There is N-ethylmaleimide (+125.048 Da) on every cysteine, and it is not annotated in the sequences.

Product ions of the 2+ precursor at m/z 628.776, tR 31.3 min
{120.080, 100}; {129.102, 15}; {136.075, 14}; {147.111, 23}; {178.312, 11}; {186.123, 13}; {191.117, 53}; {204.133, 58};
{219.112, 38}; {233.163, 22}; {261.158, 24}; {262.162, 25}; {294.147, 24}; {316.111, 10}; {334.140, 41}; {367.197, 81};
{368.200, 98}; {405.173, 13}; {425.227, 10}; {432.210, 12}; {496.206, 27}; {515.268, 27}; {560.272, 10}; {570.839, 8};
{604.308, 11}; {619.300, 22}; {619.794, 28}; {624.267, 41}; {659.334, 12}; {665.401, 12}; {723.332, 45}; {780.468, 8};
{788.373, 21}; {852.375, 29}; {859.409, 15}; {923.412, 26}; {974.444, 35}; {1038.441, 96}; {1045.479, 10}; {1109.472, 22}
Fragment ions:
y1 147.11
y2 294.15
y4 496.21
y5 624.27
y6 723.33
y7 852.38
y8 923.41
y9 1038.44
y10 1109.47
b2 219.11
b3 334.14
b4 405.17
y1-H2O 129.10
y4-CH4SO 432.21
y6-CH4SO 659.33
y7-CH4SO 788.37
y8-CH4SO 859.41
y9-CH4SO 974.44
y10-CH4SO 1045.48
a2 191.12
int. DAE 316.11
imm F 120.08
First choice: FADAEVQSDM[+15.9949]K (99%)
Calculated monoisotopic mass: 1255.5391 Da
Matched intensity: 59%

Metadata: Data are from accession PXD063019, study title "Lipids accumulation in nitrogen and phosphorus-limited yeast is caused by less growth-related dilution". Species listed for the study: Yarrowia lipolytica and Rhodotorula toruloides. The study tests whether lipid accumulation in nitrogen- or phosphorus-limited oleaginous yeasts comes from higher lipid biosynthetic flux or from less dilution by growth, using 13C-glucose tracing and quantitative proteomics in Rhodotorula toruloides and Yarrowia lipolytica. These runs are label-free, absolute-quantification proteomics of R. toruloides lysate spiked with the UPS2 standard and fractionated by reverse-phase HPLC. The sample: strain: IFO0880; material: cells; method: label-free data-dependent acquisition, Orbitrap Fusion Lumos. Proteolysis was carried out with trypsin. Spectra were acquired by HCD fragmentation.